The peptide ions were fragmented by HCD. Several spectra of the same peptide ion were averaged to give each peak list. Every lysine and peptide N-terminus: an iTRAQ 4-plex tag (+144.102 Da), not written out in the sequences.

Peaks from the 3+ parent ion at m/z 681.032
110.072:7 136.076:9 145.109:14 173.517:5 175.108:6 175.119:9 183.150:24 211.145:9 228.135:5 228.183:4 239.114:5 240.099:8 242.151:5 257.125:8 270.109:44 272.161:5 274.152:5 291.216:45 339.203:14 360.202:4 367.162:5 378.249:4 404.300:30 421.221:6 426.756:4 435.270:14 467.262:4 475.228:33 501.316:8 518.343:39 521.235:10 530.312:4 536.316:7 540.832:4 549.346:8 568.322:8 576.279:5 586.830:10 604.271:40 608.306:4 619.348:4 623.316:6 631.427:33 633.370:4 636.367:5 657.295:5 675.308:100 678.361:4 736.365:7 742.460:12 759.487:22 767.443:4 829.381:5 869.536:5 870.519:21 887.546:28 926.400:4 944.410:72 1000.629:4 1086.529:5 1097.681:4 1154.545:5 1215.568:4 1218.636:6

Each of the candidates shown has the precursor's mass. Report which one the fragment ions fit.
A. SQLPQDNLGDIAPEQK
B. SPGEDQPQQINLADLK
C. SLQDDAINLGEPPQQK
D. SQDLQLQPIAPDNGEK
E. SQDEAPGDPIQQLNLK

SQDEAPGDPIQQLNLK, choice E.

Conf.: almost certain, 99%
Fragment annotation: y1 (291.216), y2 (404.300), y3 (518.343), y4 (631.427), y5 (759.487), y6 (887.546), y7 (1000.629), y8 (1097.681), y8²⁺ (549.346), b2 (360.202), b3 (475.228), b4 (604.271), b5 (675.308), b7 (829.381), b8 (944.410), b10 (1154.545), y3-NH3 (501.316), y5-NH3 (742.460), y6-NH3 (870.519), y8-NH3²⁺ (540.832), b5-H2O (657.295), b8-H2O (926.400), a4 (576.279), internal PI-CO (183.150), internal PI (211.145), internal LN (228.135), internal IQ (242.151), internal QQ (257.125), internal PGD (270.109), internal PIQ (339.203), internal PGDP (367.162), internal PIQQ (467.262), internal PGDPIQ (608.306), whole tag (145.109)